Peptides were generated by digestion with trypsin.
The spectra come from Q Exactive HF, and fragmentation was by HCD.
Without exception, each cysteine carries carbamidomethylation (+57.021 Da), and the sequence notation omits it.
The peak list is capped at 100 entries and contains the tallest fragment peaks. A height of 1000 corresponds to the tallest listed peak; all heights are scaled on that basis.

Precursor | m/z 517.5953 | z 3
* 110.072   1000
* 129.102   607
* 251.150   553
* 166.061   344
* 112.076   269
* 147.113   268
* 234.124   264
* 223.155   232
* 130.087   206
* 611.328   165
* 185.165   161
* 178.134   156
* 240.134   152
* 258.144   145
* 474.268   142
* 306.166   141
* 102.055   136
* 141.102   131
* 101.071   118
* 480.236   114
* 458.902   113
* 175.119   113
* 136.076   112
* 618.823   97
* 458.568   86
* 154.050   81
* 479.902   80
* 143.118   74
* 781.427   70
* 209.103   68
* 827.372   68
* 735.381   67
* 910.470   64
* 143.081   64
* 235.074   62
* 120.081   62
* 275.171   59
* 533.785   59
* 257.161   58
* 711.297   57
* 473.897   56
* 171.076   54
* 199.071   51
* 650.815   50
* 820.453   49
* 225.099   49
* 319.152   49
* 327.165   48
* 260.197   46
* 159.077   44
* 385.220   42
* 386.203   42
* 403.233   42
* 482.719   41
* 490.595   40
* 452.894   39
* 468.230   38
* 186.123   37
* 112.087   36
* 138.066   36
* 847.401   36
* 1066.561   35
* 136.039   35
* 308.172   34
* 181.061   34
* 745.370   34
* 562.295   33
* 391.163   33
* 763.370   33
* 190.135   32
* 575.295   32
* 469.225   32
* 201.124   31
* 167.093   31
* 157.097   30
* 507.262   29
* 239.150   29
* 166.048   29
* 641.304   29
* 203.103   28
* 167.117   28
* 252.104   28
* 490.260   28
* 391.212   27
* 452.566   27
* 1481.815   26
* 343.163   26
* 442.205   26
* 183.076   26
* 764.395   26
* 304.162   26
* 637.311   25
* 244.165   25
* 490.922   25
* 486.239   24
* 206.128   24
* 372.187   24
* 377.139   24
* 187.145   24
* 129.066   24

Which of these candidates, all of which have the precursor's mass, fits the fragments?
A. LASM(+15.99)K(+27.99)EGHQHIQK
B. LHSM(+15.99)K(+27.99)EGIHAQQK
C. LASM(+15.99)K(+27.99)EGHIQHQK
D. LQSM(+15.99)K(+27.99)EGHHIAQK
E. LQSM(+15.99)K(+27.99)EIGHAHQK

B, that is, LHSM(+15.99)K(+27.99)EGIHAQQK.

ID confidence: 0.90
Peaks accounted for: 147.113 y1, 275.171 y2, 403.233 y3, 474.268 y4, 611.328 y5, 306.166 y5++, 781.427 y7, 391.212 y7++, 910.470 y8, 1066.561 y9, 533.785 y9++, 650.815 y11++, 479.902 y12+++, 251.150 b2, 641.304 b5, 827.372 b7, 129.102 y1-H2O, 130.087 y1-NH3, 257.161 y2-H2O, 258.144 y2-NH3, 385.220 y3-H2O, 386.203 y3-NH3, 764.395 y7-NH3, 618.823 y11-CH4SO++, 763.370 b7-CH4SO, 223.155 a2, 308.172 GIH internal, 391.163 SM(+15.99)K(+27.99) internal, 101.071 Imm-Q, 102.055 Imm-E, 110.072 Imm-H, 480.236 y12+++ M+1